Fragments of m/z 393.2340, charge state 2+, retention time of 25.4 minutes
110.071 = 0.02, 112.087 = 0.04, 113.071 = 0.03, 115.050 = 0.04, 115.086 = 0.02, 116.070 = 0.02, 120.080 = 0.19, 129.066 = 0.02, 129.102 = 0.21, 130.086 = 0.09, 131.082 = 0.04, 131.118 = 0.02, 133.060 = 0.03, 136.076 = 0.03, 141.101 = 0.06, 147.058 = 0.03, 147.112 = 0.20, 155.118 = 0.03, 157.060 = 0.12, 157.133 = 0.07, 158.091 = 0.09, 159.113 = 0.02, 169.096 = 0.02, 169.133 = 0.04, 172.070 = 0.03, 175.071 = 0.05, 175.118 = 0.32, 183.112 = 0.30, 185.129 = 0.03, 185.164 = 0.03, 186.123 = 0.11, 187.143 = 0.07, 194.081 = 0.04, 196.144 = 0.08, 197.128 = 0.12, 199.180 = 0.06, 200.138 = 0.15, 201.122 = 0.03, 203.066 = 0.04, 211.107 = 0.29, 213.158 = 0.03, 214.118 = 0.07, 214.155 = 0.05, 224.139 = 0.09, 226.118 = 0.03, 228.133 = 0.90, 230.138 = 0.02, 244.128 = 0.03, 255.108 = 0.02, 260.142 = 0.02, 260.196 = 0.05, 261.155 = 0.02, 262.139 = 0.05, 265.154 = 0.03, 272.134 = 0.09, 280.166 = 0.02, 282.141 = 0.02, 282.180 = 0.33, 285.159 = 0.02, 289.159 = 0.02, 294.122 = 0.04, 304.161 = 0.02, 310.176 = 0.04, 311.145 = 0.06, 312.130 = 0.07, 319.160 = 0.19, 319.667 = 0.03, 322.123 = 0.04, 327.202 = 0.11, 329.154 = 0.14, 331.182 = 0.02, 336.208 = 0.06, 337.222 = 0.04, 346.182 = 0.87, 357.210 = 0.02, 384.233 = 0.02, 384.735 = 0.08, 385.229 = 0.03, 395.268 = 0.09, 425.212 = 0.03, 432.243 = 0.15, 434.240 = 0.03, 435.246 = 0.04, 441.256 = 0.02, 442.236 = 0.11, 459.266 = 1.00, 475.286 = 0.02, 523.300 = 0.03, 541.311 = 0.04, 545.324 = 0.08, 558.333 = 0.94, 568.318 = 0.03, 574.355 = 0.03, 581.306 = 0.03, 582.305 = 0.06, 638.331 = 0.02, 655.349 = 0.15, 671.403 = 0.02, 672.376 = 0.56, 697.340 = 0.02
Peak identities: 112.087 is Imm-R-NH3 | 158.091 is y1-NH3+ | 172.070 is int(GN) | 175.118 is y1+ | 185.164 is int(VL-CO) | 186.123 is int(NV-CO) | 200.138 is a2+ | 211.107 is b2-NH3+ | 213.158 is int(VL) | 214.118 is int(NV) | 228.133 is b2+ | 230.138 is y4++ | 272.134 is y2-NH3+ | 289.159 is y2+ | 310.176 is b3-NH3+ | 327.202 is b3+ | 329.154 is y3-NH3+ | 346.182 is y3+ | 441.256 is y4-H2O+ | 442.236 is y4-NH3+ | 459.266 is y4+ | 541.311 is y5-NH3+ | 558.333 is y5+ | 655.349 is y6-NH3+ | 672.376 is y6+
Candidates:
- LNVLGNR | 99%
Calculated mass: 784.4555 Da; Mass error: -2.7 ppm; Matched intensity: 59%; Bond coverage: 6 of 6; Order not shown by the fragments: none

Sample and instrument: Protein digestion was performed with trypsin. Spectra were recorded on Orbitrap Exploris 480 using HCD fragmentation.